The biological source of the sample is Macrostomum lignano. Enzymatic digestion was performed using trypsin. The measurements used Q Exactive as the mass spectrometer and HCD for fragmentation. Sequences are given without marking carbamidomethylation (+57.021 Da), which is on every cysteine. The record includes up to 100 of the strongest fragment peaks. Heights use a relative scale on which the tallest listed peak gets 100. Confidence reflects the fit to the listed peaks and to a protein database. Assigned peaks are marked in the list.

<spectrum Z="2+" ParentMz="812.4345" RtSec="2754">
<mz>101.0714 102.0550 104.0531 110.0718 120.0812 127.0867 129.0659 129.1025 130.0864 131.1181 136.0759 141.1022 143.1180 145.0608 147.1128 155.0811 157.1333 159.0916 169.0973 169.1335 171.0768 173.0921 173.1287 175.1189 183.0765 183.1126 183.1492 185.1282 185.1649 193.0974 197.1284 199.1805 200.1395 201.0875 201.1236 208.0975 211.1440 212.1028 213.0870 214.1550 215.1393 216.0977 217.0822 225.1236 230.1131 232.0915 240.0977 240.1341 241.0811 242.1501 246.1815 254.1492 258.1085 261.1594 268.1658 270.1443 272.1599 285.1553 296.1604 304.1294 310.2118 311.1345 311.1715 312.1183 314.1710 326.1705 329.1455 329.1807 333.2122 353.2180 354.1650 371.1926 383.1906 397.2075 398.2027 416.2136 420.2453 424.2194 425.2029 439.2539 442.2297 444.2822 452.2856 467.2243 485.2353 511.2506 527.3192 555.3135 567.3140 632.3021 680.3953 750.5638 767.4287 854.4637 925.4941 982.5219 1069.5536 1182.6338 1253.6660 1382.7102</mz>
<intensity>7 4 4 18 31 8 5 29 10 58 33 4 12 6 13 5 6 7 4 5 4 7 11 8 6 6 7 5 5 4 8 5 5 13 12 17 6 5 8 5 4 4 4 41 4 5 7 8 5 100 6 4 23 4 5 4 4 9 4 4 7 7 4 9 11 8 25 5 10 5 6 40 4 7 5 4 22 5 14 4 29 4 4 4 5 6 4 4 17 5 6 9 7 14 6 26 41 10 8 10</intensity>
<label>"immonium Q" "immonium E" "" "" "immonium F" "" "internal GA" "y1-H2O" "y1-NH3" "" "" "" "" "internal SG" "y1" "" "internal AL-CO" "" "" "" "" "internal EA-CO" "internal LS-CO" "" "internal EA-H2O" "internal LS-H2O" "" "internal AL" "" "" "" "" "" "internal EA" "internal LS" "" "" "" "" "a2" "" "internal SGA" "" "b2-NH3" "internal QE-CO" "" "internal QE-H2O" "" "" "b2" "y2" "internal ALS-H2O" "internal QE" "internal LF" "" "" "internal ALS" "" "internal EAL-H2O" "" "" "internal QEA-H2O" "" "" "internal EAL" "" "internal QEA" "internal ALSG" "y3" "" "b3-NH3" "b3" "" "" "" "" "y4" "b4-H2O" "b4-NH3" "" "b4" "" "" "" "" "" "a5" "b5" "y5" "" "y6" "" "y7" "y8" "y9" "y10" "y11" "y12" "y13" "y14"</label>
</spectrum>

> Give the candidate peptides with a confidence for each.
- LQEALSGASSLFSSVK (firm, 99%)

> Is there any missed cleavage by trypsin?
No site was missed.